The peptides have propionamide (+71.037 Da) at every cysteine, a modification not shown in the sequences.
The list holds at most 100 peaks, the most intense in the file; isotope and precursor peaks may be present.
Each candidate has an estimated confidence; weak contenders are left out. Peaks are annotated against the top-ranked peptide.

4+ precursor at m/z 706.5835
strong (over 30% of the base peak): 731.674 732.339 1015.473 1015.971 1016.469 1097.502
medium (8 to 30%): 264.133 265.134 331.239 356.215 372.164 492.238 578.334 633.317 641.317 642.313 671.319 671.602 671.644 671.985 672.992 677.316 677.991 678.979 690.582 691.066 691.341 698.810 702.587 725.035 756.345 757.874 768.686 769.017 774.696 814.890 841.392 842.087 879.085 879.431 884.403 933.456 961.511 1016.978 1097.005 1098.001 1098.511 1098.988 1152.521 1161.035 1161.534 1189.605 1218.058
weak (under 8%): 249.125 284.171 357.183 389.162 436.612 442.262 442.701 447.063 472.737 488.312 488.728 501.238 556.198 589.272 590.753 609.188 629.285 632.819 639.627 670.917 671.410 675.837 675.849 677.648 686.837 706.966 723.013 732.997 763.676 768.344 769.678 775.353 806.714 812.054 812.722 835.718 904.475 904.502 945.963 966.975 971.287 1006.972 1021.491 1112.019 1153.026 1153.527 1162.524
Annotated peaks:
- 1015.47: y17++
- 1015.97: y17++ isotope
- 1016.47: y17++ 2nd isotope
- 1097.50: y18++ isotope
- 731.67: y18+++
- 1097.01: y18++
- 1016.98: y17++ 3rd isotope
- 372.16: b3-H2O
- 677.32: y17+++
- 1161.04: y19++
- 1098.00: y18++ 2nd isotope
- 756.35: y6
- 884.40: y7
- 1161.53: y19++ isotope
- 1098.51: y18++ 3rd isotope
- 690.58: precursor-CH4SO++++
- 492.24: y8++
- 1152.52: y19-NH3++
- 641.32: y5
- 442.70: y7++
- 284.17: y2
- 677.65: y17+++ isotope
- 1153.03: y19-NH3++ isotope
- 1153.53: y19-NH3++ 2nd isotope
- 812.05: y20+++
Assignment: [Acetyl]-M[Oxidation]LSLQYPDVYRDETAVQDYHGHK
Probability: 0.90
Close rivals: none found
PTMs: acetylation on the N-terminus and oxidation on M1 | Chemical formula: C124H183N33O41S | Calculated mass: 2822.2970 Da | Precursor mass error: +2.8 ppm | Matched intensity: 44% | Protein: Prolyl endopeptidase (PREP, P48147) | Position in protein: 1-23 | Organism: Homo sapiens | Measured neutral mass: 2822.305 Da

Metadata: This sample is of Homo sapiens origin. The sample: material: cerebral cortex; clinical group: chronic traumatic encephalopathy; extract: sarkosyl-insoluble fraction. The peptides come from proteins digested with trypsin. Instrument = timsTOF Pro.